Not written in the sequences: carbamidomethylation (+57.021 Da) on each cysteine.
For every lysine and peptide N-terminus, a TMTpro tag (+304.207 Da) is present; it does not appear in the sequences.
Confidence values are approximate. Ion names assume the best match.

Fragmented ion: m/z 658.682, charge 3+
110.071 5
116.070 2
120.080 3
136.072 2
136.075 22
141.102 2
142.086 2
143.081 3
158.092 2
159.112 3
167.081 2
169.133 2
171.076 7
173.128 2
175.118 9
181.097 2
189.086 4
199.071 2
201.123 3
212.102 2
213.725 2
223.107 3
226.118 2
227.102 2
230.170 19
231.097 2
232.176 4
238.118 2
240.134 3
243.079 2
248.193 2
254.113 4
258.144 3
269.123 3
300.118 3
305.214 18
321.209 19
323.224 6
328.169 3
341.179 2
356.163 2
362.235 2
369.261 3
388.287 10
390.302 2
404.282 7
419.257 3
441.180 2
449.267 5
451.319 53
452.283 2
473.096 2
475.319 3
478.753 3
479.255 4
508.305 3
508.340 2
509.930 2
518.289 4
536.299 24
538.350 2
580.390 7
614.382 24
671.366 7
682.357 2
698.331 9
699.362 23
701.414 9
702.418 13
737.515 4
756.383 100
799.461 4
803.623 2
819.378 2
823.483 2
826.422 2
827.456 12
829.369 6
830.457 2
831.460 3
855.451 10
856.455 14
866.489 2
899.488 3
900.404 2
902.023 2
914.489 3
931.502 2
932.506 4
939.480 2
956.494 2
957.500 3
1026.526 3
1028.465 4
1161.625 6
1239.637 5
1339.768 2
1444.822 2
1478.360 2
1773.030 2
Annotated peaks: 136.075: Imm-Y; 171.076: internal TS-H2O; 173.128: internal VT-CO; 189.086: internal TS; 201.123: internal VT; 231.097: internal TE; 240.134: internal GVT-H2O; 258.144: internal GVT; 305.214: intact tag; 362.235: b1; 449.267: b2; 451.319: y1; 508.305: a3; 518.289: b3-H2O; 536.299: b3; 614.382: y2; 671.366: a4; 699.362: b4; 701.414: y3; 756.383: b5; 827.456: a6; 830.457: y4; 855.451: b6; 931.502: y5; 956.494: b7
Assignment: GSSYGVTSTESYK (near certain)
Molecular formula: C74[13C]14H138N16[15N]4O30
Cleavages seen: 12 of 12
Species: Mus musculus
Order not fixed by the main ion series: none

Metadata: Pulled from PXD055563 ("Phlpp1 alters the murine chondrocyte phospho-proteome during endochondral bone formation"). organism=Mus musculus. Enzymatic digestion was performed using trypsin. Spectrometer: Orbitrap Fusion Lumos.